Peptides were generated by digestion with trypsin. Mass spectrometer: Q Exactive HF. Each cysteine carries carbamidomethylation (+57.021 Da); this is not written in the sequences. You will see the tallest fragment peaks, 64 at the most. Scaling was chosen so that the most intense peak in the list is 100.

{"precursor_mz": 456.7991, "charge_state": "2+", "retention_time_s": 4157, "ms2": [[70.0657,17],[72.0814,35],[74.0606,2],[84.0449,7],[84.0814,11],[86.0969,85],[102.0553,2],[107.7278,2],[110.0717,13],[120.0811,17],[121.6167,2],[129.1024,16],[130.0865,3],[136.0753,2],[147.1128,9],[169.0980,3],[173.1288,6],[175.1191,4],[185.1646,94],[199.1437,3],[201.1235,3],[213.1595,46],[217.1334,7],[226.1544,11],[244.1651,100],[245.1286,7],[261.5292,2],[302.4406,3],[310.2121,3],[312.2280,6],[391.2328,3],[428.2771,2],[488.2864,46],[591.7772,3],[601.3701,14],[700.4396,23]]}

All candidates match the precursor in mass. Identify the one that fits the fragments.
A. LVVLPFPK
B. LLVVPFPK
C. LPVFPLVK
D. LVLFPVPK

A = LVVLPFPK.

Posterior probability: 99%
Interpreted peaks: 70.0657: imm(P) | 72.0814: imm(V) | 84.0814: imm(K-17) | 86.0969: imm(L/I) | 120.0811: imm(F) | 129.1024: y1-18 | 130.0865: y1-17 | 147.1128: y1 | 185.1646: a2 | 199.1437: internal VV | 213.1595: b2 | 217.1334: internal PF-28 | 226.1544: y2-18 | 244.1651: y2 | 245.1286: internal PF | 310.2121: internal VLP | 312.2280: b3 | 391.2328: y3 | 488.2864: y4 | 601.3701: y5 | 700.4396: y6